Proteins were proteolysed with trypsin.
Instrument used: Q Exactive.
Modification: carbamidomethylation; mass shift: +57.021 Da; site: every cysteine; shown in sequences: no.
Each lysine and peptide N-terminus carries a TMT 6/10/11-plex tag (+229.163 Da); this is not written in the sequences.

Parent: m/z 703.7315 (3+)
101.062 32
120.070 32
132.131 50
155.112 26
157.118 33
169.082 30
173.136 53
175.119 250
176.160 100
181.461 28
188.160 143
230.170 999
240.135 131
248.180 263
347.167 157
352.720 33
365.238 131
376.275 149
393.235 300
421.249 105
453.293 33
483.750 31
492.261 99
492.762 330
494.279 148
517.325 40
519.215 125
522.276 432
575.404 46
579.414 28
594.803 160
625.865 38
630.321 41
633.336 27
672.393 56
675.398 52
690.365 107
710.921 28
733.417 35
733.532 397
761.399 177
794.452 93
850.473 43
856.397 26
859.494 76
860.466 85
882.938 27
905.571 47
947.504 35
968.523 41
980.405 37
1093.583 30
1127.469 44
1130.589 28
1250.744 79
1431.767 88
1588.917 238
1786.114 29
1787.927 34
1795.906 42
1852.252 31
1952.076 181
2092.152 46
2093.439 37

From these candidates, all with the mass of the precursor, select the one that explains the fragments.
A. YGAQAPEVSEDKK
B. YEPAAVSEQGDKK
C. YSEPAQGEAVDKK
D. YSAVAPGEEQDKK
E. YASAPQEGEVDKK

YEPAAVSEQGDKK, choice B. Matches (b and y ions) = 4 for A, 12 for B, 3 for C, 3 for D and 3 for E.

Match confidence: high
Interpreted peaks:
  376.275 y1+ +K
  733.532 y2+ +K
  905.571 y4+ +GD
  453.293 y4++
  517.325 y5++ +Q
  794.452 y11++
  393.235 b1+ +Y
  522.276 b2+ +E
  690.365 b4+ +PA
  761.399 b5+ +A
  860.466 b6+ +V
  947.504 b7+ +S
  850.473 y12-NH3++
  365.238 a1+
  494.279 a2+
  240.135 PAA internal
  230.170 cleaved tag